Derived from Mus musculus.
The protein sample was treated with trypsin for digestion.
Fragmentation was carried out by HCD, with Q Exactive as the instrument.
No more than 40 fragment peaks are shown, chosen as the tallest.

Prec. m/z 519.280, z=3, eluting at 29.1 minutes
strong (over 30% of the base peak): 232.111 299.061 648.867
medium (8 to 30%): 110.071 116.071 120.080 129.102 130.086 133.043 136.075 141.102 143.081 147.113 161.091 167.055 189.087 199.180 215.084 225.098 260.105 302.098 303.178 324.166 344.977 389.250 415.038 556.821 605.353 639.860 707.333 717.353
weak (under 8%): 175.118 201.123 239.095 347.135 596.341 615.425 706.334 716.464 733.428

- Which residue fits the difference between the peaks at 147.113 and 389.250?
  Spacing 242.137 -> lysine (K) with a diglycine remnant of ubiquitin, residue mass 242.138.

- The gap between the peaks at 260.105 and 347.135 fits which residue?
  Measured gap 87.030 versus residue mass 87.032: a match to serine (S).

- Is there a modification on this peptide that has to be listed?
  Yes, the following: carbamidomethylation on C1 and a diglycine remnant of ubiquitin on K12.

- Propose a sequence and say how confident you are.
  1) C[+57.0215]VSPTGTHTLLK[+114.0429]K (prob. 99%)

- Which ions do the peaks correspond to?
  147.113 = y1 | 389.250 = y2 | 615.425 = y4 | 716.464 = y5 | 556.821 = y9++ | 605.353 = y10++ | 648.867 = y11++ | 260.105 = b2 | 347.135 = b3 | 129.102 = y1-H2O | 130.086 = y1-NH3 | 596.341 = y10-H2O++ | 639.860 = y11-H2O++ | 133.043 = a1 | 232.111 = a2 | 110.071 = immonium H

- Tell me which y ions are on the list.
  y1, y2, y4, y5, y9, y10 and y11.

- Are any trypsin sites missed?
  None were missed.